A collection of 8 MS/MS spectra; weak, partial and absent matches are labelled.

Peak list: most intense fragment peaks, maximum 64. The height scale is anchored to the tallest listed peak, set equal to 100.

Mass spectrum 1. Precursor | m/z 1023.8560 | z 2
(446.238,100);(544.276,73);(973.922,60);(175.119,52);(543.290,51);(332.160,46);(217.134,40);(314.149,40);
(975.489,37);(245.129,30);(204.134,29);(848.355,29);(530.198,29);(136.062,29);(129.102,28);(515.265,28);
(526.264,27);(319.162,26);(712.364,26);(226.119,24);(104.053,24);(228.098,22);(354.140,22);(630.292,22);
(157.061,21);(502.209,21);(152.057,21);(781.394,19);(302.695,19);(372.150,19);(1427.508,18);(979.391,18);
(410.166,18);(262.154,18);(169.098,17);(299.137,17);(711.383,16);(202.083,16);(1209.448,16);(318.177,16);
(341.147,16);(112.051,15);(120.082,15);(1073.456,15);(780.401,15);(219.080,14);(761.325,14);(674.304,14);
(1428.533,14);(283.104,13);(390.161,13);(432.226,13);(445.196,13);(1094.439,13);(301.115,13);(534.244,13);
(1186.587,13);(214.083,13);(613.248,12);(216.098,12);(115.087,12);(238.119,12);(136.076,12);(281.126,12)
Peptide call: GSSSAMSMDDMSMDS(+79.97)PSSR picked at isotope +1 - high
Mods: phosphorylation on S15; Intensity explained: 32%; Bonds covered: 4 of 18
Peak labels: 104.053 is M immonium | 175.119 is y1 | 214.083 is b3-18 | 245.129 is y2-17 | 262.154 is y2 | 301.115 is b4-18 | 332.160 is y3-17 | 372.150 is b5-18 | 390.161 is b5 | 446.238 is y4 | 515.265 is y5-98 | 630.292 is y6-98 | 761.325 is y7-98 | 848.355 is y8-98 | 979.391 is y9-98 | 1094.439 is y10-98 | 1209.448 is y11-98 | 1427.508 is y13-98

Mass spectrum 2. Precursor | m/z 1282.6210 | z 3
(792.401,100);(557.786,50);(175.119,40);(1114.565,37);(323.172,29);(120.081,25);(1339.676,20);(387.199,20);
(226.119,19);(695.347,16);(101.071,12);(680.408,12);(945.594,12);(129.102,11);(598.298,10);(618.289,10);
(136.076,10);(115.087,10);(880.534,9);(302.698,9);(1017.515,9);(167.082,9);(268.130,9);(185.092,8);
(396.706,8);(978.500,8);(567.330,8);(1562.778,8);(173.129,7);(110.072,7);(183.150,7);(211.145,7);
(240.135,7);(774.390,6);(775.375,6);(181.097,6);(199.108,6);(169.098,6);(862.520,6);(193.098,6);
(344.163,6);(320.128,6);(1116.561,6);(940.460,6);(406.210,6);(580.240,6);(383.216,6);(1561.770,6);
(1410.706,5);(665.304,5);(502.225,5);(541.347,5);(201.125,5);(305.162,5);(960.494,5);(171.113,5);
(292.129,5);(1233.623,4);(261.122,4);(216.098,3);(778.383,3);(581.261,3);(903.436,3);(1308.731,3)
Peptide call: KAS(+79.97)VAQISLPSMLPTSFSPYTM(+15.99)APQPPQPPPNPDR picked at isotope +2 - fairly high
Mods: phosphorylation on S3 and oxidation on M22; Intensity explained: 81%; Bonds covered: 12 of 34
Peak labels: 101.071 is Q immonium | 120.081 is F immonium | 136.076 is Y immonium | 167.082 is PS-18 internal | 169.098 is AP internal | 171.113 is VA internal | 173.129 is IS-28 internal | 175.119 is y1 | 181.097 is PT-18 internal | 183.150 is LP-28 internal | 185.092 is PS internal | 199.108 is PT internal | 201.125 is IS internal | 211.145 is LP internal | 226.119 is PQ internal | 261.122 is PY internal | 320.128 is TM(+15.99)A internal | 323.172 is PQP internal | 387.199 is y3 | 396.706 is y7^2 | 406.210 is PPPN internal | 557.786 is y10^2 | 567.330 is b6-98 | 580.240 is PYTM(+15.99)A internal | 581.261 is y5-17 | 598.298 is y5 | 618.289 is PPPNPD internal | 665.304 is b6 | 680.408 is b7-98 | 695.347 is y6 | 774.390 is y7-18 | 775.375 is y7-17 | 778.383 is b7 | 792.401 is y7 | 880.534 is b9-98 | 903.436 is y8-17 | 960.494 is b9-18 | 978.500 is b9 | 1017.515 is y9 | 1114.565 is y10 | 1308.731 is b13-98 | 1339.676 is y12 | 1410.706 is y13

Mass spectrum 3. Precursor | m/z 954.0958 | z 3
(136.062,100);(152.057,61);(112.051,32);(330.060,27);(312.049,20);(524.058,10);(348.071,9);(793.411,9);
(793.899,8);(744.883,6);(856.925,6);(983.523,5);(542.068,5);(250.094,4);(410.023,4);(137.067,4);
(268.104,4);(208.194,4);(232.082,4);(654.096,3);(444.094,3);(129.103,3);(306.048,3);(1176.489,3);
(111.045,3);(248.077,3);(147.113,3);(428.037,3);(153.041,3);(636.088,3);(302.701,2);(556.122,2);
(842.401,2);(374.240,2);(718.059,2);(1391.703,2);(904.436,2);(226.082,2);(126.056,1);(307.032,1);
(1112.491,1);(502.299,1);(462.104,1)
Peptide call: TM(+15.99)THTATSNTNPPPS(+79.97)NQPQQQQGGIK picked at isotope +1 - fairly high
Mods: oxidation on M2 and phosphorylation on S15; Intensity explained: 10%; Bonds covered: 5 of 25
Peak labels: 129.103 is y1-18 | 147.113 is y1 | 374.240 is y4 | 502.299 is y5 | 744.883 is y14-98^2 | 793.411 is y15-98^2 | 842.401 is y15^2 | 983.523 is y9 | 1112.491 is b11-64 | 1176.489 is b11 | 1391.703 is y13-98

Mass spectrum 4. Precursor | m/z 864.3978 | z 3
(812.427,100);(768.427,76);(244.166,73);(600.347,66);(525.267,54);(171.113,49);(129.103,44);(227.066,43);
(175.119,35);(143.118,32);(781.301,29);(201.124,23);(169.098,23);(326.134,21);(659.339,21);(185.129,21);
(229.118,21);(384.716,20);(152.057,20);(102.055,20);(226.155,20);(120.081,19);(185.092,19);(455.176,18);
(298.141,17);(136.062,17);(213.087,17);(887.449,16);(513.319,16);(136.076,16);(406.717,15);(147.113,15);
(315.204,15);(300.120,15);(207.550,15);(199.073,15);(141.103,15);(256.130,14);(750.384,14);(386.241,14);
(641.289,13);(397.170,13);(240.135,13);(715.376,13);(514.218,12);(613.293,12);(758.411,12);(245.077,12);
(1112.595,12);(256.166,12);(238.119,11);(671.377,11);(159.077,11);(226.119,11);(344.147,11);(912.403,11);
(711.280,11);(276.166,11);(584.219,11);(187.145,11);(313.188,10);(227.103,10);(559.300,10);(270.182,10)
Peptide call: LAASPS(+79.97)PAAVDSGDEDTLPDSPAAVR picked at isotope +2 - very low; else LAAS(+79.97)PSPAAVDSGDEDTLPDSPAAVR picked at isotope +2 - very low; else LAASPSPAAVDSGDEDT(+79.97)LPDSPAAVR picked at isotope +2 - very low; else LAASPSPAAVDS(+79.97)GDEDTLPDSPAAVR picked at isotope +2 - very low
Peak labels (first sequence): 102.055 is E immonium | 175.119 is y1 | 185.129 is b2 | 238.119 is ASP-18 internal | 240.135 is PAA internal | 256.130 is ASP internal | 256.166 is b3 | 300.120 is PDS internal | 397.170 is PDSP internal | 406.717 is y8^2 | 513.319 is y5 | 600.347 is y6 | 715.376 is y7 | 812.427 is y8

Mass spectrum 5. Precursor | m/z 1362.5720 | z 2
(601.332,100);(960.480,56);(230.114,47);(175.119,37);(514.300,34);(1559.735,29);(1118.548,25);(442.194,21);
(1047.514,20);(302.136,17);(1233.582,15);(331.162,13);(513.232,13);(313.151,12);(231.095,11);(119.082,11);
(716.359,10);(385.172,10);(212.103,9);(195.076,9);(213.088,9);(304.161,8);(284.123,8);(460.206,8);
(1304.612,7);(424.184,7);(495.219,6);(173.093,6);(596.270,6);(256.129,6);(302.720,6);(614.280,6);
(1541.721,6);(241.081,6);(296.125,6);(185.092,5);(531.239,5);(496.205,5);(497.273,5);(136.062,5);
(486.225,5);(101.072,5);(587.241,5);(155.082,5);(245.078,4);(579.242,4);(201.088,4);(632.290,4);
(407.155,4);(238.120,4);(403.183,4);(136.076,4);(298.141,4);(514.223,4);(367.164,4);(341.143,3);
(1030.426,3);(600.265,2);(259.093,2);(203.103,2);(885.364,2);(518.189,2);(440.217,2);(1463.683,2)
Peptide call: TQTEATSDS(+79.97)YPGTADASPFDSPLER picked at isotope +1 - low; else TQTEATS(+79.97)DSYPGTADASPFDSPLER picked at isotope +1 - very low; else TQTEATSDSY(+79.97)PGTADASPFDSPLER picked at isotope +1 - very low
Peak labels (first sequence): 101.072 is Q immonium | 136.076 is Y immonium | 155.082 is PG internal | 173.093 is AT internal | 175.119 is y1 | 185.092 is SP internal | 201.088 is EA internal | 212.103 is b2-18 | 213.088 is b2-17 | 230.114 is b2 | 238.120 is PGT-18 internal | 256.129 is PGT internal | 284.123 is TEA-18 internal | 302.136 is TEA internal | 304.161 is y2 | 313.151 is b3-18 | 331.162 is b3 | 403.183 is TEAT internal | 442.194 is b4-18 | 460.206 is b4 | 497.273 is y4-17 | 513.232 is b5-18 | 514.300 is y4 | 531.239 is b5 | 601.332 is y5 | 614.280 is b6-18 | 632.290 is b6 | 716.359 is y6 | 960.480 is y8 | 1047.514 is y9 | 1118.548 is y10 | 1233.582 is y11 | 1304.612 is y12 | 1541.721 is y15-18 | 1559.735 is y15

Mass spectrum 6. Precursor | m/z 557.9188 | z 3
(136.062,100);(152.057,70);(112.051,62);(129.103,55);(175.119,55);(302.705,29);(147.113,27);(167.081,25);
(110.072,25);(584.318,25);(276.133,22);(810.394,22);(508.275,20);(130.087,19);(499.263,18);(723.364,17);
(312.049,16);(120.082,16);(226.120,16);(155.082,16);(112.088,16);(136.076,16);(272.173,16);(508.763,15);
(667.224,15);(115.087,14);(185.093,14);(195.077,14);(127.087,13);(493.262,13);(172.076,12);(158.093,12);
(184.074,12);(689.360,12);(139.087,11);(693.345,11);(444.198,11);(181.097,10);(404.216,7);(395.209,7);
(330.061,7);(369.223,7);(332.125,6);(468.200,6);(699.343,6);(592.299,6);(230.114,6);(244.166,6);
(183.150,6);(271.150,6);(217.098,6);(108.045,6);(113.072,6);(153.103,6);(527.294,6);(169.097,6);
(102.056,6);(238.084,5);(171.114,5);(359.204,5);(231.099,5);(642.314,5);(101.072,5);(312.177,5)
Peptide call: RNS(+79.97)DNPTITTQTDK picked at isotope +1 - low; else RNSDNPT(+79.97)ITTQTDK picked at isotope +1 - very low
Peak labels (first sequence): 101.072 is Q immonium | 112.088 is R-17 immonium | 129.103 is y1-18 | 130.087 is y1-17 | 147.113 is y1 | 271.150 is b2 | 395.209 is y7-17^2 | 592.299 is y5 | 667.224 is b5 | 693.345 is y6

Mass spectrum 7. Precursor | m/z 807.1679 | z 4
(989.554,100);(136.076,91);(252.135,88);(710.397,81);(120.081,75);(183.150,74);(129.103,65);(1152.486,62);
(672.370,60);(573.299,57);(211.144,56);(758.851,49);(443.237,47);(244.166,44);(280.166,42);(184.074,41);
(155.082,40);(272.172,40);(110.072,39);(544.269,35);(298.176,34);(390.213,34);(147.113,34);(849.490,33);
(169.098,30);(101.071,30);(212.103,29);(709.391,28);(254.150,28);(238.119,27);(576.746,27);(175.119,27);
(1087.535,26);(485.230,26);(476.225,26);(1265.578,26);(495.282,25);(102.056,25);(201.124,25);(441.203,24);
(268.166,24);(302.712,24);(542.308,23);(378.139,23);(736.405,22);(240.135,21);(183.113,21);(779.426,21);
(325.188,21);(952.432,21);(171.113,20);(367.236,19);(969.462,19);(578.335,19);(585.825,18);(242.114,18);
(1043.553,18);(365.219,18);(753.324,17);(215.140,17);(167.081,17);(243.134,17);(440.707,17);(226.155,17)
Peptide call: VAT(+79.97)PNISALPLSPGSPGIVTAIPLS(+79.97)PAVGNPR picked at isotope +2 - medium; else VATPNIS(+79.97)ALPLSPGSPGIVTAIPLS(+79.97)PAVGNPR picked at isotope +2 - very low
Peak labels (first sequence): 171.113 is b2 | 175.119 is y1 | 242.114 is SPG internal | 254.150 is b3-98 | 268.166 is PGI internal | 272.172 is y2 | 280.166 is PLS-18 internal | 298.176 is PLS internal | 325.188 is PNI internal | 367.236 is PGIV internal | 390.213 is y8-98^2 | 443.237 is y4 | 495.282 is y10-98^2 | 542.308 is y5 | 544.269 is y10^2 | 578.335 is b6-98 | 710.397 is y7 | 736.405 is b8-98 | 849.490 is b9-98 | 989.554 is y10-98 | 1087.535 is y10

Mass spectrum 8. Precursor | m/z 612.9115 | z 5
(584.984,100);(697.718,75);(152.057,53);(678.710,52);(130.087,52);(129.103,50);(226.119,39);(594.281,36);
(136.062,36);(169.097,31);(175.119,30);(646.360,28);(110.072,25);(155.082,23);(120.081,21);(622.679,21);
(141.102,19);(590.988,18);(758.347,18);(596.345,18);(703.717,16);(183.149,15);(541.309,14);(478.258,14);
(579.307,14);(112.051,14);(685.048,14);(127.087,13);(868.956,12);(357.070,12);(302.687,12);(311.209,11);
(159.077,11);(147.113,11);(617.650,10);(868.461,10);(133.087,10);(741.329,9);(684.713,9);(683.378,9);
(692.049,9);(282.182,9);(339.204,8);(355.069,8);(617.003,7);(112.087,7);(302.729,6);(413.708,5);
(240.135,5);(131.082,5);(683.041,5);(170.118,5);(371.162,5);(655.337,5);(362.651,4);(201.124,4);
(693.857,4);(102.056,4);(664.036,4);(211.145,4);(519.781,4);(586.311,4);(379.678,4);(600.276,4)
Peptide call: TGGKENNGLGPALPIRPNHT(+79.97)GSNRPPATR picked at isotope +1 - medium; else TGGKENNGLGPALPIRPNHTGS(+79.97)NRPPATR picked at isotope +1 - very low
Peak labels (first sequence): 102.056 is E immonium | 110.072 is H immonium | 112.087 is R-17 immonium | 131.082 is a2 | 159.077 is b2 | 175.119 is y1 | 371.162 is b8-17^2 | 379.678 is b8^2 | 478.258 is y9^2 | 519.781 is y10-98^2 | 541.309 is y5 | 617.650 is y16^3 | 655.337 is y17^3 | 693.857 is y13-98^2 | 741.329 is b8-17 | 758.347 is b8

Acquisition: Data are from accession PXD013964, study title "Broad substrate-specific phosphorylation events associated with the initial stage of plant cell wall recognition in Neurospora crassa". Sample organism: Neurospora crassa. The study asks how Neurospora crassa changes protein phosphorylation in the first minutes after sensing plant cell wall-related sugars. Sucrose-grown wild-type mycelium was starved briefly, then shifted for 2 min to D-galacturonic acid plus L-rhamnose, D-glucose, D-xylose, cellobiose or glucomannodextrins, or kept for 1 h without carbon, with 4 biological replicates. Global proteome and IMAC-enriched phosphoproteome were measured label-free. The protease here was trypsin. Acquired on Q Exactive.